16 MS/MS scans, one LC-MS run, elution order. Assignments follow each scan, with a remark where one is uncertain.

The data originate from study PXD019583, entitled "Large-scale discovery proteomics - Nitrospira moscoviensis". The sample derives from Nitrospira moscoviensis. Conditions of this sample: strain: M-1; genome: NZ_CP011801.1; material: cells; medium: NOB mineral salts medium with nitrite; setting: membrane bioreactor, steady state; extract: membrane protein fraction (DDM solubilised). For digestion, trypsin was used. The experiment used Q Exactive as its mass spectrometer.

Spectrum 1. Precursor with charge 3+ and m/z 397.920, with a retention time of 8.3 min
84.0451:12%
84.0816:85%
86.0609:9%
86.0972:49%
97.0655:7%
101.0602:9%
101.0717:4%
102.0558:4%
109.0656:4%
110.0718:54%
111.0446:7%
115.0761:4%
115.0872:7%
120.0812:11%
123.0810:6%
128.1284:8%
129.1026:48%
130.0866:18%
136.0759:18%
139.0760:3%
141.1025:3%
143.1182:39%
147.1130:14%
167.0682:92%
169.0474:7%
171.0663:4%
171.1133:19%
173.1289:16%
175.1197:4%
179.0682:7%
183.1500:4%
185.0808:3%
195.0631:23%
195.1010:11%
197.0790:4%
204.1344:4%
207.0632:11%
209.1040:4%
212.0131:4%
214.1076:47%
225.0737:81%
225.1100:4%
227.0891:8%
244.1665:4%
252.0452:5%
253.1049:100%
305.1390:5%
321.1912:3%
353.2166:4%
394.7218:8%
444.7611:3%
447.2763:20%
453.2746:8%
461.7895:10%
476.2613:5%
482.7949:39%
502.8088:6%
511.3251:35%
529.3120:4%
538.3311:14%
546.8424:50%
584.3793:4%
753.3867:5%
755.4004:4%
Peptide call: VAVGHRVRLGK 85% / none of these 15%
Calculated mass: 1190.7360 Da; Observed mass: 1190.738 Da
Peaks accounted for: 84.08 is immonium K-NH3, 86.10 is immonium L/I, 110.07 is immonium H, 129.10 is y1-H2O, 130.09 is y1-NH3, 143.12 is a2, 147.11 is y1, 171.11 is b2, 204.13 is y2, 453.27 is y8-NH3++, 461.79 is y8++, 502.81 is y9-NH3++, 511.33 is y9++, 538.33 is y10-NH3++, 546.84 is y10++

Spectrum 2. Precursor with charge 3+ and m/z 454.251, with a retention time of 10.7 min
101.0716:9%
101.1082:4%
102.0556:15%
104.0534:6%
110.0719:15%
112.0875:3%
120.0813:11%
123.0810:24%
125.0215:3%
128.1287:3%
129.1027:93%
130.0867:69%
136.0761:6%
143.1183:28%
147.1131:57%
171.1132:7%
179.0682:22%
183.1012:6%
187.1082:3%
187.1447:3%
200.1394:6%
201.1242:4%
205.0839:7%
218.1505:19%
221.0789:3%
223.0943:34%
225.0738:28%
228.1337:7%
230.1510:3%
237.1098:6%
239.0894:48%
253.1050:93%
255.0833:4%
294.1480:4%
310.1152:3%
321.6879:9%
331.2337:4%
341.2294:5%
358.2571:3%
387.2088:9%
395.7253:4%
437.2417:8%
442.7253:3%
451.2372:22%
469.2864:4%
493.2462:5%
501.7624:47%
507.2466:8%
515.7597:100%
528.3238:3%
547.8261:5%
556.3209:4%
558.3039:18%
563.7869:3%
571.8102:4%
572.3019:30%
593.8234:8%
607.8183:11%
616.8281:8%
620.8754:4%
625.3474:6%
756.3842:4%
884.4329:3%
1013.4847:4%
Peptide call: RVRTEMQELAK 98%
Calculated mass: 1359.7293 Da; Observed mass: 1359.731 Da
Peaks accounted for: 101.07 is immonium Q, 101.11 is immonium K, 102.06 is immonium E, 104.05 is immonium M, 112.09 is immonium R-NH3, 129.10 is y1-H2O, 130.09 is y1-NH3, 147.11 is y1, 200.14 is y2-H2O, 201.12 is y2-NH3, 218.15 is y2, 321.69 is b5++, 331.23 is y3, 387.21 is b6++, 442.73 is b7-NH3++, 451.24 is b7++, 507.25 is b8-NH3++, 515.76 is b8++, 563.79 is b9-NH3++, 572.30 is b9++, 593.82 is y10-H2O++, 607.82 is b10++, 625.35 is b5-NH3, 756.38 is b6-NH3, 1013.48 is b8-NH3

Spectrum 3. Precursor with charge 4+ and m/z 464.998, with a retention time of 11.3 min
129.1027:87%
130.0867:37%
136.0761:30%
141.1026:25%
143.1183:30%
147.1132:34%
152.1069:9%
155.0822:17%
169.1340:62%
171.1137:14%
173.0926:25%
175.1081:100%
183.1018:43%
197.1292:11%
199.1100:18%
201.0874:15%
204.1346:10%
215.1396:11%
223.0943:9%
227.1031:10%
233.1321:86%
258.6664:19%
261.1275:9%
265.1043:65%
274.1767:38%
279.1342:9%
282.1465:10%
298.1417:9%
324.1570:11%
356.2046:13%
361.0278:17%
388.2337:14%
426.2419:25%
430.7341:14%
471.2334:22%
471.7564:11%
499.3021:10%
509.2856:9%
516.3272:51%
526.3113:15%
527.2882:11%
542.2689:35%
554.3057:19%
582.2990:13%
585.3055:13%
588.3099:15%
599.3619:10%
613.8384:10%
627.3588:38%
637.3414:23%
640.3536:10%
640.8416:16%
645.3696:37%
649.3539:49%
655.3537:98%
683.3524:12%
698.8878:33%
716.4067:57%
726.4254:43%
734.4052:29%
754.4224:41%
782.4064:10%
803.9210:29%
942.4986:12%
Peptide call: M[Oxidation]IEAVARQPEAEGRVGK 99%
Calculated mass: 1855.9574 Da; Observed mass: 1855.963 Da
Peaks accounted for: 129.10 is y1-H2O, 130.09 is y1-NH3, 147.11 is y1, 152.11 is y3++, 197.13 is b2-CH4SO, 204.13 is y2, 233.13 is a2, 258.67 is y5++, 261.13 is b2, 298.14 is int PEA, 356.20 is int ARQ, 471.76 is y9++, 499.30 is y5-NH3, 516.33 is y5, 542.27 is b5-H2O, 613.84 is y11++, 627.36 is y6-H2O, 640.35 is y12-H2O++, 640.84 is y12-NH3++, 645.37 is y6, 649.35 is y12++, 698.89 is y13++, 716.41 is y7, 734.41 is y14++, 942.50 is y9

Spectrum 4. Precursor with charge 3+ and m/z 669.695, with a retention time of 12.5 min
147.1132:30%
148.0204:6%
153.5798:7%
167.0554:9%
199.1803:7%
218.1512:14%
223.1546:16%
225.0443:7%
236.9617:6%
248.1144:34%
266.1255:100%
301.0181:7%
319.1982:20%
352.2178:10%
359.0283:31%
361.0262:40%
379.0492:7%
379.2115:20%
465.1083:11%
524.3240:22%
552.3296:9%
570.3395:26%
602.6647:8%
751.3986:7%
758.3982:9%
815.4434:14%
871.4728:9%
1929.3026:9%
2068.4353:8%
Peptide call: GAHIITSSTEHRAVLDTAK 90%
Calculated mass: 2006.0545 Da; Observed mass: 2006.063 Da
Peaks accounted for: 147.11 is y1, 218.15 is y2, 248.11 is b3-H2O, 266.13 is b3, 319.20 is y3, 379.21 is b4, 758.40 is y14++, 871.47 is y16++

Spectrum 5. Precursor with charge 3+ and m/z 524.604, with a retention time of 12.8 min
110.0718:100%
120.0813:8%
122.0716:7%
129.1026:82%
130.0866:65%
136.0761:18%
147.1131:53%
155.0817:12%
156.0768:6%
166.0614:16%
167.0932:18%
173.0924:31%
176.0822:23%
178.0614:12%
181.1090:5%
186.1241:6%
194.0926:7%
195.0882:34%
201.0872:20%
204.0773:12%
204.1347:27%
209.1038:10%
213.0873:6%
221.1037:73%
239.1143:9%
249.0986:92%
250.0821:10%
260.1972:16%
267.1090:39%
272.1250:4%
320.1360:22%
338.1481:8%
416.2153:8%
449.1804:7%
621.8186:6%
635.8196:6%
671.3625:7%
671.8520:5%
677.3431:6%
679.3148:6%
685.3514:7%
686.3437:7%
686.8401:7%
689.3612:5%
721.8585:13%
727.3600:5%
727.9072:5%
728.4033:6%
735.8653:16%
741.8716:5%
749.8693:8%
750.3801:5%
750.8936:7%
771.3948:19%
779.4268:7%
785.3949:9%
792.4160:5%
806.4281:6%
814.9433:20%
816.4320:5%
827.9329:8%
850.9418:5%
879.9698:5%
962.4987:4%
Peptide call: GHSGGVRSIAFSPDGK 75% / none of these 25%
Observed mass: 1570.790 Da
Peaks accounted for: 110.07 is immonium H, 120.08 is immonium F, 129.10 is y1-H2O, 130.09 is y1-NH3, 147.11 is y1, 167.09 is a2, 186.12 is y2-H2O, 195.09 is b2, 204.13 is y2, 239.11 is b6-H2O++, 416.22 is y4, 689.36 is y14++, 816.43 is y8-H2O

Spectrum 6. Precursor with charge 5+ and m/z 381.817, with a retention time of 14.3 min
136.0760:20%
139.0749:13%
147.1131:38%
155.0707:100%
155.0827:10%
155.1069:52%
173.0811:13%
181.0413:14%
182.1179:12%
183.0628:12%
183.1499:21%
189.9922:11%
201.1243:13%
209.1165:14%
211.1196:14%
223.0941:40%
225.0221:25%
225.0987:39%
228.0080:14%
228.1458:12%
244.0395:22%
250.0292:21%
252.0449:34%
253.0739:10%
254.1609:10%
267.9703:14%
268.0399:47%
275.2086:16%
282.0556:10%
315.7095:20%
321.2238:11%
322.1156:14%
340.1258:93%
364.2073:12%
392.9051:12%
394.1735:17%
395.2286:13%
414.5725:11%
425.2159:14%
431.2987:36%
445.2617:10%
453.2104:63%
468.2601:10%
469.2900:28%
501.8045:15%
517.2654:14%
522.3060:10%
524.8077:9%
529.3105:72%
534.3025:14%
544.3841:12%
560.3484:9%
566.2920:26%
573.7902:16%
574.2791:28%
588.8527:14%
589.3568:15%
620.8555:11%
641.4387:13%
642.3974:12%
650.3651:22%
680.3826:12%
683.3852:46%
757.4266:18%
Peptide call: SHDLLVGPGRAPARAM[Oxidation]LK 80% / none of these 20%
Observed mass: 1904.049 Da
Peaks accounted for: 147.11 is y1, 225.10 is b2, 322.12 is b3-H2O, 340.13 is b3, 395.23 is y11+++, 425.22 is a4, 453.21 is b4, 566.29 is b5, 588.85 is y12-CH4SO++, 589.36 is y12-CH4SO++ iso1, 620.86 is y12++

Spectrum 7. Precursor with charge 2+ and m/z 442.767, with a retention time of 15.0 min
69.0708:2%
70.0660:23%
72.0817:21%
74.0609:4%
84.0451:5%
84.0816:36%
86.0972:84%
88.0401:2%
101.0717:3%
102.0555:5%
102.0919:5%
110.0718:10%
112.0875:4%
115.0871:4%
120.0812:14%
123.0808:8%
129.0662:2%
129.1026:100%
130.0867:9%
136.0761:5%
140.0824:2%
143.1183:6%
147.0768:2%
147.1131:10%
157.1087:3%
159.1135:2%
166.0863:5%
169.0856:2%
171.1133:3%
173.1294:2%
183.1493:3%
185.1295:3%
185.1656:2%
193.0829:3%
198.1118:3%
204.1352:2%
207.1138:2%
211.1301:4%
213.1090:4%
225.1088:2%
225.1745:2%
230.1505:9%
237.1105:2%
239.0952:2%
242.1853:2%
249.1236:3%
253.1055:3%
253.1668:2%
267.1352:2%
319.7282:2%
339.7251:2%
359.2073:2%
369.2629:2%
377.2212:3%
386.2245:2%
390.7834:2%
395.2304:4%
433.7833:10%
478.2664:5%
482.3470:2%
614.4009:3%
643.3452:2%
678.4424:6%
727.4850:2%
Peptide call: LKFTKTF 50% / none of these 50%
Observed mass: 883.519 Da
Peaks accounted for: 74.06 is immonium T, 84.08 is immonium K-NH3, 86.10 is immonium L/I, 120.08 is immonium F, 166.09 is y1, 242.19 is b2, 249.12 is y2-H2O, 267.14 is y2, 377.22 is y3-H2O, 386.22 is y6++, 395.23 is y3, 478.27 is y4-H2O, 643.35 is y5

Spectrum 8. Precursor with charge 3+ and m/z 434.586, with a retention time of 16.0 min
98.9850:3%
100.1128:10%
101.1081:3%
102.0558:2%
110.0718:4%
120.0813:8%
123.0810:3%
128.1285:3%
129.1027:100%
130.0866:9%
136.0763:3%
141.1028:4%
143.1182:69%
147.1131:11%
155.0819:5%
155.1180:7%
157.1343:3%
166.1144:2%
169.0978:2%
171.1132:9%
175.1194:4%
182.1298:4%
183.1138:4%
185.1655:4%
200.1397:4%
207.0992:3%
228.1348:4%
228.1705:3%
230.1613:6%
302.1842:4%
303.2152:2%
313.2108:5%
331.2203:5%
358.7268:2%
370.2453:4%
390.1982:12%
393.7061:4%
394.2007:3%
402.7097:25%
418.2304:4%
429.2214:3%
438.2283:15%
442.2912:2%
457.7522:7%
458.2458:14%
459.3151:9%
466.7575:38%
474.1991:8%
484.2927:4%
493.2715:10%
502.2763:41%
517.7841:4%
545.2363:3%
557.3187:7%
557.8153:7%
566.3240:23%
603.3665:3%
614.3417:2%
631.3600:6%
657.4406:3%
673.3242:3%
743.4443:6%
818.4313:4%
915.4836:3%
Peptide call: unassigned
Observed mass: 1300.736 Da

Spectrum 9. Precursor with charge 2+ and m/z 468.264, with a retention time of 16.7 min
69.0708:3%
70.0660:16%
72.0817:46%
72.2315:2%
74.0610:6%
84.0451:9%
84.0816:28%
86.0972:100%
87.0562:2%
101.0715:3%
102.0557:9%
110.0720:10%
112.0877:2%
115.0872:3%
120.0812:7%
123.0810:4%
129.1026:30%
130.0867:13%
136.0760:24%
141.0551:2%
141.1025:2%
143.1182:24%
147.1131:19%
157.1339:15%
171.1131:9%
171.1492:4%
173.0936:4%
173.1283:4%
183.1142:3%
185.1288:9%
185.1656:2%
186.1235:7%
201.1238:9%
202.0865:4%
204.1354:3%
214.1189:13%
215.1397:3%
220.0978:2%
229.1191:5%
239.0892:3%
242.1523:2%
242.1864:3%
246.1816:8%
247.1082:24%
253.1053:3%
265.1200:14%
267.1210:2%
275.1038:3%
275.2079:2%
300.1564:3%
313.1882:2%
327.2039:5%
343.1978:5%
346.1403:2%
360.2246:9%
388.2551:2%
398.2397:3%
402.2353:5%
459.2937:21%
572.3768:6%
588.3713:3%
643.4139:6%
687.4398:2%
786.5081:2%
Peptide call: no confident match
Observed mass: 934.513 Da

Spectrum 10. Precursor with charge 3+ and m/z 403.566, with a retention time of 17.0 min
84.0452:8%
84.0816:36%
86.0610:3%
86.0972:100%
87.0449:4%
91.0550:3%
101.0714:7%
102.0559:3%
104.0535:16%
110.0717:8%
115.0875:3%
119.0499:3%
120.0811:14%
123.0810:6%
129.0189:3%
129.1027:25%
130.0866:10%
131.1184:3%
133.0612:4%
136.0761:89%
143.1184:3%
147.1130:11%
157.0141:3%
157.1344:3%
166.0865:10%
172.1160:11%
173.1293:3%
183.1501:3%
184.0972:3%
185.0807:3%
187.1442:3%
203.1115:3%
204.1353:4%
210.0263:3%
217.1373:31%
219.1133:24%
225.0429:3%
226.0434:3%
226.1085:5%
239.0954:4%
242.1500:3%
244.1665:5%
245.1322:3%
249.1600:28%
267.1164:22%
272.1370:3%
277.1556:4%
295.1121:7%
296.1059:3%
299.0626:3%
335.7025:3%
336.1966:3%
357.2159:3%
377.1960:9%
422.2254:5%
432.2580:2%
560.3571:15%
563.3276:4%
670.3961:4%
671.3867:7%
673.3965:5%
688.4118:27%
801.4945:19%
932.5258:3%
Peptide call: LYMLQTRVGK 99%
Calculated mass: 1207.6747 Da; Observed mass: 1207.676 Da
Peaks accounted for: 84.05 is immonium Q-NH3, 84.08 is immonium K-NH3, 86.10 is immonium L/I, 101.07 is immonium Q, 104.05 is immonium M, 129.10 is y1-H2O, 130.09 is y1-NH3, 136.08 is immonium Y, 147.11 is y1, 204.14 is y2, 217.14 is int ML-CO, 242.15 is int LQ, 245.13 is int ML, 249.16 is a2, 267.12 is int YM-CO, 277.16 is b2, 295.11 is int YM, 335.70 is y6-H2O++, 336.20 is y6-NH3++, 560.36 is y5, 670.40 is y6-H2O, 671.39 is y6-NH3, 688.41 is y6, 801.49 is y7, 932.53 is y8

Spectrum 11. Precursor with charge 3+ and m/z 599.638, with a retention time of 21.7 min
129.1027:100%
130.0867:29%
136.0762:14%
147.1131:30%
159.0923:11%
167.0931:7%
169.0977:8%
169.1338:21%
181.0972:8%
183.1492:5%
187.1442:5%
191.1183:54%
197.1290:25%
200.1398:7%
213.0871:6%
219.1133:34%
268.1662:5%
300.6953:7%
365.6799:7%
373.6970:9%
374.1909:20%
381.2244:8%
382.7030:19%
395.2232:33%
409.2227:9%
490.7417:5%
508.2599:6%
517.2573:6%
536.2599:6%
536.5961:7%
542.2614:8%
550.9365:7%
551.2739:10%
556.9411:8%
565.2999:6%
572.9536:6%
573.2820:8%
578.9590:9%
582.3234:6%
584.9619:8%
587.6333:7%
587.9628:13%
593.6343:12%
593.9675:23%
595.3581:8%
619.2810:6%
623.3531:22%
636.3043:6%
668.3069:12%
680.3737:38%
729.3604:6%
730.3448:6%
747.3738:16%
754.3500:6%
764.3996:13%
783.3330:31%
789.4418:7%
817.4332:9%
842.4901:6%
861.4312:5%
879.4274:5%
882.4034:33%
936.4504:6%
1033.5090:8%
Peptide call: SDIAITIFGEDM[Oxidation]DILK 60% / none of these 40%
Observed mass: 1795.892 Da
Peaks accounted for: 129.10 is y1-H2O, 130.09 is y1-NH3, 147.11 is y1, 187.14 is y3++, 542.26 is y9++, 593.63 is p-H2O+++, 593.97 is p-NH3+++, 879.43 is y7, 936.45 is y8

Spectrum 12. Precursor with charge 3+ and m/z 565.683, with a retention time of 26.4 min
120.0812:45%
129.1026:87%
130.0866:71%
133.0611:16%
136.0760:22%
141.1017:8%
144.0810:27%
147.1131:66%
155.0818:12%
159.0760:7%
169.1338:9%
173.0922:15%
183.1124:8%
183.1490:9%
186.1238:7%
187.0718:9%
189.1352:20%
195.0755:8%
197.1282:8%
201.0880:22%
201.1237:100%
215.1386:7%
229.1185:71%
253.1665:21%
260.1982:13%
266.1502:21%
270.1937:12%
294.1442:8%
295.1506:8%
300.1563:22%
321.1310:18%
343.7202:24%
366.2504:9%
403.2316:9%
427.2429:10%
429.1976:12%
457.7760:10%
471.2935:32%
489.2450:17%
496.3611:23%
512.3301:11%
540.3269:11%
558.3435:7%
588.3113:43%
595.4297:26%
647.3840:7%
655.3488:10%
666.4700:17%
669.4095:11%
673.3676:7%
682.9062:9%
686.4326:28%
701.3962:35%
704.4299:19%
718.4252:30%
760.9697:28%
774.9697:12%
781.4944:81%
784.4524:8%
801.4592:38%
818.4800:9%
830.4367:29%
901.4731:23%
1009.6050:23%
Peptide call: LRLLVADLDGARAALK 99%
Calculated mass: 1694.0203 Da; Observed mass: 1694.027 Da
Peaks accounted for: 129.10 is y1-H2O, 130.09 is y1-NH3, 147.11 is y1, 253.17 is b2-NH3, 260.20 is y2, 270.19 is b2, 300.16 is int ADL, 343.72 is y7++, 366.25 is b3-NH3, 457.78 is y9++, 496.36 is b4, 595.43 is b5, 647.38 is b12++, 666.47 is b6, 669.41 is y7-NH3, 682.91 is b13++, 686.43 is y7, 718.43 is b14++, 774.97 is b15++, 781.49 is b7, 801.46 is y8, 1009.61 is b9

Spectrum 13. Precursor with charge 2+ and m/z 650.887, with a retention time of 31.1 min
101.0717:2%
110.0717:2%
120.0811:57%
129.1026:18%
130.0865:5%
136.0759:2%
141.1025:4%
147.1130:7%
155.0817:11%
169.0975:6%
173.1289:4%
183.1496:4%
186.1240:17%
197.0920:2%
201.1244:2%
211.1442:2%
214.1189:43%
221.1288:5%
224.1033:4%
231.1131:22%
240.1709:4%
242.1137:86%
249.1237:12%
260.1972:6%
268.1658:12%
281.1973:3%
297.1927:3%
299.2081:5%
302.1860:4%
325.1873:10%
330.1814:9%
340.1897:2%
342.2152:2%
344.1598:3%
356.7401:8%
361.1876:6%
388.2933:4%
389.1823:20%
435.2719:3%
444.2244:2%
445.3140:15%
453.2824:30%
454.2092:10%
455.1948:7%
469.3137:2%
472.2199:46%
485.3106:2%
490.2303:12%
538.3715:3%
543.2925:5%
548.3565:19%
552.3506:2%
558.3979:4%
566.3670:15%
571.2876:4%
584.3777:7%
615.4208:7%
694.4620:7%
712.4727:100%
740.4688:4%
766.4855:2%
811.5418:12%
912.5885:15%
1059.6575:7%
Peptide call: unassigned
Observed mass: 1299.759 Da

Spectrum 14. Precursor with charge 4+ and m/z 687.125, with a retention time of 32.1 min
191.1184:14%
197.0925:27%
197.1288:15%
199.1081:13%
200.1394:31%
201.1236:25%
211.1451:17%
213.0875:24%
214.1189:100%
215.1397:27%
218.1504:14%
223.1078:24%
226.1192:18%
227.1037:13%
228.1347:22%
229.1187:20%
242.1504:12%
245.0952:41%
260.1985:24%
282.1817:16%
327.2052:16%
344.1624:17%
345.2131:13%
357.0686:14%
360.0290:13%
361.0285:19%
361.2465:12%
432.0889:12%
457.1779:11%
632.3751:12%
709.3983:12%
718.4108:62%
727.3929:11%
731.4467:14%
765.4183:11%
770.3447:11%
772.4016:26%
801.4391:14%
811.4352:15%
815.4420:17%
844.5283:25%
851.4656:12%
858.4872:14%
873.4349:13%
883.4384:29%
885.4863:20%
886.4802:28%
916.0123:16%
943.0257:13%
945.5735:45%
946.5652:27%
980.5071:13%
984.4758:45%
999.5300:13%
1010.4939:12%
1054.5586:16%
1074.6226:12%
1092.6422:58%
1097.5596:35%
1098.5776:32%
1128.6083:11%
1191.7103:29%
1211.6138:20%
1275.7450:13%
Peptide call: VNLTIQRDGTPDPM[Oxidation]VFTLVRDTIK 99%
Calculated mass: 2744.4531 Da; Observed mass: 2744.471 Da
Peaks accounted for: 197.09 is b2-NH3, 214.12 is b2, 260.20 is y2, 282.18 is y7+++, 327.21 is b3, 344.16 is int PM[Oxidation]V, 361.25 is y3, 457.18 is int PDPM[Oxidation], 632.38 is y5, 709.40 is y12-H2O++, 718.41 is y12++, 731.45 is y6, 815.44 is y14-H2O++, 844.53 is y7, 945.57 is y8, 980.51 is b9-NH3, 1074.62 is y9-H2O, 1092.64 is y9, 1098.58 is b10, 1191.71 is y10

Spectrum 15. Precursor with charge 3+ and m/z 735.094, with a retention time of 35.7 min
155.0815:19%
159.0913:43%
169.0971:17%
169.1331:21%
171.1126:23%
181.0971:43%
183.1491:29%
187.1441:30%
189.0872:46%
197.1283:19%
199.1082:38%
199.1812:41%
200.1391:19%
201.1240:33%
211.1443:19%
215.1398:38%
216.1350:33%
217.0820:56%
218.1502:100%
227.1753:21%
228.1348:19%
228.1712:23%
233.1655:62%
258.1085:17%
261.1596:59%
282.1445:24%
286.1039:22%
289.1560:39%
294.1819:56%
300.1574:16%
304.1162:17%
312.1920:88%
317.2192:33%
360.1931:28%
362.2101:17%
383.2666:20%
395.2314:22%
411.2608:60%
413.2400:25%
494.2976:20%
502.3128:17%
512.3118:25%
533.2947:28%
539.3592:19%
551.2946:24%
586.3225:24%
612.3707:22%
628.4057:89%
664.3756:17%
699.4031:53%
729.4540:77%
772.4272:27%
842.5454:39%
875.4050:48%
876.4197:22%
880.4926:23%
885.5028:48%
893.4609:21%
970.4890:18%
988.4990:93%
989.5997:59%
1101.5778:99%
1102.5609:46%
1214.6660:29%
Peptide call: SESVSKQELLIFLTPTIVKA 99%
Calculated mass: 2202.2511 Da; Observed mass: 2202.260 Da
Peaks accounted for: 189.09 is a2, 200.14 is y2-H2O, 201.12 is y2-NH3, 217.08 is b2, 218.15 is y2, 282.14 is int TPT-H2O, 286.10 is b3-H2O, 294.18 is int LTP-H2O, 300.16 is int TPT, 304.12 is b3, 312.19 is int LTP, 317.22 is y3, 362.21 is int FLT, 411.26 is int PTIV, 413.24 is int LTPT, 539.36 is int PTIVK, 551.29 is b10++, 628.41 is y6, 729.45 is y7, 842.55 is y8, 875.41 is b8, 970.49 is b9-H2O, 988.50 is b9, 989.60 is y9, 1101.58 is b10, 1214.67 is b11

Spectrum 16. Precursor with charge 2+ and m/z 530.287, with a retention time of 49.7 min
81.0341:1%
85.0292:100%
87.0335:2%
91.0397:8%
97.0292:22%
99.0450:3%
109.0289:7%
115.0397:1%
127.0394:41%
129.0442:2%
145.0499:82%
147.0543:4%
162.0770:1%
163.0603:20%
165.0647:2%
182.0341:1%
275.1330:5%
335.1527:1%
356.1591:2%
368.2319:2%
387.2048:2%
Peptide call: not identified
Observed mass: 1058.559 Da